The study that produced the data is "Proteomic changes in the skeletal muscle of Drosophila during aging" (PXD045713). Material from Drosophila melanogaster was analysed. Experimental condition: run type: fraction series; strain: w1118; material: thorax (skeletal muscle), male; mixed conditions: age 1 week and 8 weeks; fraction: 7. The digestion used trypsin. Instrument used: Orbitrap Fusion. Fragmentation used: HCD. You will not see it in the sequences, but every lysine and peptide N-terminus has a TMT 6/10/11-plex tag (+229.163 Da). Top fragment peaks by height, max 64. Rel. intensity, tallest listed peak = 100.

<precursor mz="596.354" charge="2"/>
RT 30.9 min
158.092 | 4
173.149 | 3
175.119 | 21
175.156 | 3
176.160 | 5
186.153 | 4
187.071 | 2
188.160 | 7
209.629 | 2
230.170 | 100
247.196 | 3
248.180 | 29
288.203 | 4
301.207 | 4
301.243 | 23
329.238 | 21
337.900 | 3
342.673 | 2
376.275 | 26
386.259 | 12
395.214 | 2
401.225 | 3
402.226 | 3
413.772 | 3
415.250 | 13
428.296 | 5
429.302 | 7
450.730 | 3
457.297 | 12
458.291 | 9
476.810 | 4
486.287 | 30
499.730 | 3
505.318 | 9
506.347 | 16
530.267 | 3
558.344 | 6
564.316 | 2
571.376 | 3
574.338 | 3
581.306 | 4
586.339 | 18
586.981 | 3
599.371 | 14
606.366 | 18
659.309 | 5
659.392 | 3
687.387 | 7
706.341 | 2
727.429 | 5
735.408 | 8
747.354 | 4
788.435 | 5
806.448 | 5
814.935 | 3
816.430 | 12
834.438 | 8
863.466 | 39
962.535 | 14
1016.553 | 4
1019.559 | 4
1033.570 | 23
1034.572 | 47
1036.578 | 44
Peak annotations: y1 at 376.275 | y2 at 505.318 | y3 at 606.366 | y4 at 735.408 | y5 at 806.448 | y6 at 863.466 | b1 at 329.238 | b2 at 386.259 | b3 at 457.297 | b4 at 586.339 | b5 at 687.387 | b6 at 816.430 | y5-H2O at 788.435 | y5-NH3²⁺ at 395.214 | a1 at 301.243 | a3 at 429.302 | a4 at 558.344 | a5 at 659.392 | intact tag at 230.170
Potential peptides:
* VGAETEK - 99%
PTMs: only the fixed ones
Calculated mass: 1190.6912 Da
Backbone bonds with an ion: 6 of 6
Species: Drosophila melanogaster
Stretches of unproven order: none